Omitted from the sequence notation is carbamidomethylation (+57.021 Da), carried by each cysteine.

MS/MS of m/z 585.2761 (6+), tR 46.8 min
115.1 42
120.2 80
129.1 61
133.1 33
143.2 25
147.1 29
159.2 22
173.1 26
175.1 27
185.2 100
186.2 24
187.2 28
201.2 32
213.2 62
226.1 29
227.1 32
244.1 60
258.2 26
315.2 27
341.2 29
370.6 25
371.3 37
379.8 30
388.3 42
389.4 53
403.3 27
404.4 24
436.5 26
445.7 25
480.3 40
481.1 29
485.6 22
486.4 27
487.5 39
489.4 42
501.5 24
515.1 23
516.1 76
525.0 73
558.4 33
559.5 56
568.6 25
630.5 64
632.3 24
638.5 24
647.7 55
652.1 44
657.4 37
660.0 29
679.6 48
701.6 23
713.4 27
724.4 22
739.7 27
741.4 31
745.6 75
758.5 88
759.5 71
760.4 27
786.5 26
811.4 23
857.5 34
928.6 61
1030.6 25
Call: LHNFHQLSAPQPCFTFSHPNRDPM[+15.9949]IDNNR, probability 90%
Elemental formula: C152H224N48O45S2
Error: -0.8 ppm
Matched intensity: 19%
Bond coverage: 8 of 28
Taxon: Homo sapiens
Precursor neutral mass: 3505.613 Da
Peaks accounted for:
120.2: imm(F)
175.1: y1
389.4: b6^2
403.3: y3
445.7: b7^2
489.4: b8^2
525.0: b9^2
632.3: b5-NH3
660.0: y16^3
745.6: y18^3
1030.6: b9-H2O

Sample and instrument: Species of origin: Homo sapiens. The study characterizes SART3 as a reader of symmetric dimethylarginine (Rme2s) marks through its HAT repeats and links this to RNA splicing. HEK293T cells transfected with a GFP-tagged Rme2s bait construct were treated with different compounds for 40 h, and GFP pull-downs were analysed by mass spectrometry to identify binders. Digestion: trypsin. The instrument was Orbitrap Fusion, and the fragmentation method was HCD. Fragment masses are of low resolution, good to about 0.5 m/z.